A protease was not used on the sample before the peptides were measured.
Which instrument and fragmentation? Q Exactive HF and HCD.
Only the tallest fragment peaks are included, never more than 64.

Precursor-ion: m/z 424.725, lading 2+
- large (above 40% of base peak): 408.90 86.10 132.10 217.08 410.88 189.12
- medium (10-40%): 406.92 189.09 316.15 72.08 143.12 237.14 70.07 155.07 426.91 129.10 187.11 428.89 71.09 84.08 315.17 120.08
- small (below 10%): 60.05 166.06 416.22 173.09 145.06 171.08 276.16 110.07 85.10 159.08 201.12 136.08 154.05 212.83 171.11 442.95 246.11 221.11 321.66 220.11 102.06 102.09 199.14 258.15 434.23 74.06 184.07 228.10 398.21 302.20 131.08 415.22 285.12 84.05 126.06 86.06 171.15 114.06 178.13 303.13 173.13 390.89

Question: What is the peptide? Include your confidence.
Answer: SEVVTGSGL
Match confidence: confident, 99%

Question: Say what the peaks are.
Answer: 86.10 = L/I immonium, 132.10 = y1, 217.08 = b2, 189.12 = y2, 189.09 = a2, 316.15 = b3, 72.08 = V immonium, 315.17 = y4-H2O, 60.05 = a1, 145.06 = int(GS), 276.16 = y3, 159.08 = int(TG), 201.12 = int(VT), 171.11 = y2-H2O, 246.11 = int(TGS), 102.06 = E immonium, 199.14 = int(VV), 258.15 = y3-H2O, 434.23 = y5, 74.06 = T immonium, 228.10 = int(TGS-H2O), 131.08 = int(TG-CO), 415.22 = b4, 84.05 = E-H2O immonium, 171.15 = int(VV-CO), 303.13 = int(TGSG), 173.13 = int(VT-CO)